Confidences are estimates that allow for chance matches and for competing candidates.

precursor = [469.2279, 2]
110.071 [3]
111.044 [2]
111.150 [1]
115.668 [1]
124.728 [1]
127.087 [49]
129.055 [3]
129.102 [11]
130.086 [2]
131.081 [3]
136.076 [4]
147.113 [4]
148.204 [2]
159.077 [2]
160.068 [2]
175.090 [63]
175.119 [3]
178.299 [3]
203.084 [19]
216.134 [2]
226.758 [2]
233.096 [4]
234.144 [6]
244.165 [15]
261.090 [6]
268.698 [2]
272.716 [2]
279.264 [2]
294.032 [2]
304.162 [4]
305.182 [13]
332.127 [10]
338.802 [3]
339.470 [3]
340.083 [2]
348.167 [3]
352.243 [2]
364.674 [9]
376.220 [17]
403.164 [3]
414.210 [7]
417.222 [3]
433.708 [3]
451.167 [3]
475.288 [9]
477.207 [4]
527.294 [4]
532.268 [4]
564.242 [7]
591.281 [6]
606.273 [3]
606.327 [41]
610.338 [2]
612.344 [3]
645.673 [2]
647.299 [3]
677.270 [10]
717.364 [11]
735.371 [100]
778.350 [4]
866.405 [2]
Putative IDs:
#1 AMEMVAASK (near certain, 99%)
Formula: C38H68N10O13S2; Error: +0.4 ppm; Share of listed intensity explained: 63%; Bonds covered: 8 of 8; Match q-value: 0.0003; Measured neutral mass: 936.441 Da
Fragment assignments: 129.102 -> y1-H2O, 130.086 -> y1-NH3, 131.081 -> int AS-CO, 147.113 -> y1, 159.077 -> int AS, 175.090 -> a2, 203.084 -> b2, 216.134 -> y2-H2O, 233.096 -> int ME-CO, 234.144 -> y2, 261.090 -> int ME, 305.182 -> y3, 332.127 -> b3, 376.220 -> y4, 433.708 -> y8++, 475.288 -> y5, 606.327 -> y6, 717.364 -> y7-H2O, 735.371 -> y7, 866.405 -> y8

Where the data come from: Proteolysis: trypsin. The instrument in this experiment was Orbitrap Fusion Lumos. Where isotope peaks gave a fragment's charge, it was converted to its singly charged m/z.